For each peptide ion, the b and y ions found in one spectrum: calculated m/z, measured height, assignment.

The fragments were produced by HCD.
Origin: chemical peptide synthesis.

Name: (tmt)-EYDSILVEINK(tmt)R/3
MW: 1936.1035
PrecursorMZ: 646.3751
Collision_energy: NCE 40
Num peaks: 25
175.12 100 y1
266.69 10 y2++
323.71 6 y3++
359.21 55 b1
380.26 55 y4++
444.78 9 y5++
522.28 18 b2
532.38 5 y2
550.85 18 y7++
607.40 5 y8++
637.30 96 b3
650.91 36 y9++
708.42 10 y10++
724.34 95 b4
759.50 16 y4
789.96 18 y11++
837.42 74 b5
888.55 28 y5
950.50 43 b6
987.61 23 y6
1049.57 9 b7
1100.70 19 y7
1178.61 10 b8
1300.81 5 y9
1415.84 5 y10

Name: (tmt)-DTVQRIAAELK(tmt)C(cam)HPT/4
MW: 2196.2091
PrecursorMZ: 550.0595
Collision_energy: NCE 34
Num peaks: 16
217.12 100 y2
345.20 6 b1
354.18 2 y3
415.24 6 b5++
446.24 3 b2
492.78 2 y6++
507.30 2 b7++
542.82 3 b8++
545.31 4 b3
562.01 35 b11+++
607.34 9 b9++
615.35 42 b12+++
618.35 2 y14+++
628.34 2 y9++
661.04 67 b13+++
922.53 1 b12++

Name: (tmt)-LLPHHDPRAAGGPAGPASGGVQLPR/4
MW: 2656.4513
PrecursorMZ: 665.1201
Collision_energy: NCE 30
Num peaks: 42
175.12 4 y1
272.17 10 y2
343.25 3 b1
385.26 6 y3
407.23 2 y8++
414.26 2 b5++
456.34 11 b2
471.77 21 b6++
484.61 7 b12+++
491.28 27 y10++
513.31 12 y4
516.96 7 b13+++
519.79 6 y11++
520.30 3 b7++
540.64 19 b14+++
559.64 49 b15+++
592.00 7 b16+++
612.38 5 y5
615.67 14 b17+++
633.87 1 b9++
644.68 8 b18+++
660.85 8 y15++
663.69 3 b19+++
669.40 16 y6
682.70 3 b20+++
690.45 11 b4
726.43 64 y7
758.41 2 b22+++
809.94 2 y18++
810.45 30 b14++
813.46 62 y8
838.96 100 b15++
858.47 16 y19++
884.49 26 y9
915.98 1 y20++
923.01 8 b17++
942.54 35 b6
981.55 17 y10
1023.55 3 b20++
1038.57 7 y11
1039.59 3 b7
1109.61 4 y12

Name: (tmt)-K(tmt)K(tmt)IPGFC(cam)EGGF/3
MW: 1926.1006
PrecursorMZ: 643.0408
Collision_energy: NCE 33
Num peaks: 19
166.09 100 y1
223.11 51 y2
280.13 9 y3
294.22 6 b1++
409.17 3 y4
472.85 27 b2++
529.39 83 b3++
569.20 4 y5
577.92 2 b4++
587.43 5 b1
606.43 26 b5++
679.96 33 b6++
759.98 23 b7++
824.50 30 b8++
853.01 26 b9++
870.35 15 y8
881.52 27 b10++
944.69 2 b2
1057.77 4 b3

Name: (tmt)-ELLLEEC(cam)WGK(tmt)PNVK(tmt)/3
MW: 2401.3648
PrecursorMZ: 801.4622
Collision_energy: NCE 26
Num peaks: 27
343.72 2 y4++
359.21 15 b1
376.28 21 y1
472.30 12 b2
475.34 3 y2
522.35 8 y5++
550.86 15 y6++
585.38 14 b3
589.39 2 y3
643.90 11 y7++
686.44 67 y4
698.46 11 b4
723.92 21 y8++
788.44 17 y9++
827.51 11 b5
852.96 17 y10++
858.97 100 b10++
909.50 18 y11++
956.55 9 b6
964.52 5 b12++
966.04 12 y12++
1014.06 12 b13++
1022.59 15 y13++
1100.72 3 y6
1116.58 5 b7
1302.66 2 b8
1359.68 2 b9

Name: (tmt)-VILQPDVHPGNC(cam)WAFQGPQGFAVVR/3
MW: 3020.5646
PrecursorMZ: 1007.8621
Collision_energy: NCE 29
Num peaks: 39
175.12 20 y1
274.19 7 y2
329.24 27 b1
373.26 6 y3
442.32 34 b2
444.29 10 y4
555.41 35 b3
566.34 27 b8++
591.36 3 y5
614.87 4 b9++
643.38 6 b10++
648.38 11 y6
683.47 94 b4
700.40 8 b11++
780.41 9 b12++
873.49 34 y8
895.55 100 b6
908.97 24 b14++
930.52 75 y9
945.96 85 y17++
982.51 15 b15++
994.61 68 b7
1014.49 15 y18++
1046.54 23 b16++
1058.57 36 y10
1064.02 30 y19++
1075.05 9 b17++
1131.67 69 b8
1170.06 11 y21++
1205.64 46 y11
1216.11 5 b20++
1276.68 47 y12
1347.17 7 y24++
1424.23 5 b24++
1462.76 21 y13
1622.79 13 y14
1736.83 8 y15
1793.85 14 y16
1890.91 52 y17

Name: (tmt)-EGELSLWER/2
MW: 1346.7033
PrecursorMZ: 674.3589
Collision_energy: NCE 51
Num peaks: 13
175.12 61 y1
304.16 7 y2
359.21 24 b1
416.23 21 b2
490.24 4 y3
545.28 100 b3
603.32 2 y4
658.36 31 b4
690.36 2 y5
745.39 21 b5
803.44 2 y6
858.48 1 b6
989.51 1 y8

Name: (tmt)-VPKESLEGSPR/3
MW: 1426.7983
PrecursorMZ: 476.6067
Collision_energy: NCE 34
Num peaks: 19
175.12 34 y1
272.17 7 y2
277.70 8 b3++
329.24 86 b1
342.22 39 b4++
359.20 10 y3
385.73 30 b5++
416.23 80 y4
426.29 5 b2
442.28 10 b6++
506.80 5 b7++
545.27 100 y5
550.29 8 y10++
554.39 18 b3
627.35 10 b10++
658.35 36 y6
683.43 12 b4
745.38 46 y7
874.43 11 y8

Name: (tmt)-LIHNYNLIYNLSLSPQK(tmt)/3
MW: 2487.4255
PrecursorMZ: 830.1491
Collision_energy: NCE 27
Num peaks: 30
301.20 16 y3++
343.25 1 b1
344.71 5 y4++
354.22 2 b4++
376.28 12 y1
435.76 4 b5++
456.34 3 b2
492.78 34 b6++
504.33 4 y2
549.32 78 b7++
593.40 3 b3
601.39 100 y3
605.86 59 b8++
639.87 1 y9++
687.39 33 b9++
688.42 74 y4
707.44 2 b4
744.41 63 b10++
800.96 62 b11++
844.47 20 b12++
888.54 41 y6
901.01 1 b13++
944.53 11 b14++
984.55 3 b6
1001.62 8 y7
1097.63 7 b7
1115.66 9 y8
1210.71 12 b8
1278.73 11 y9
1373.78 3 b9

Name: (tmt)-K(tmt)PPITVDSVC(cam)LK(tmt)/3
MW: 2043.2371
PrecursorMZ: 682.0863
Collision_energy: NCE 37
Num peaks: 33
294.22 23 b1++
325.20 5 y3++
342.74 16 b2++
376.28 59 y1
391.27 2 b3++
447.81 46 b4++
489.36 35 y2
498.34 57 b5++
547.87 16 b6++
587.43 67 b1
605.38 84 b7++
632.36 1 y9++
648.90 46 b8++
649.39 100 y3
680.89 2 y10++
698.43 11 b9++
729.42 34 y11++
748.46 17 y4
778.45 9 b10++
834.99 2 b11++
835.49 40 y5
894.62 6 b4
950.52 38 y6
995.67 5 b5
1049.59 15 y7
1094.73 1 b6
1150.63 20 y8
1209.76 5 b7
1263.72 2 y9
1296.79 4 b8
1360.77 4 y10
1395.86 2 b9
1457.82 18 y11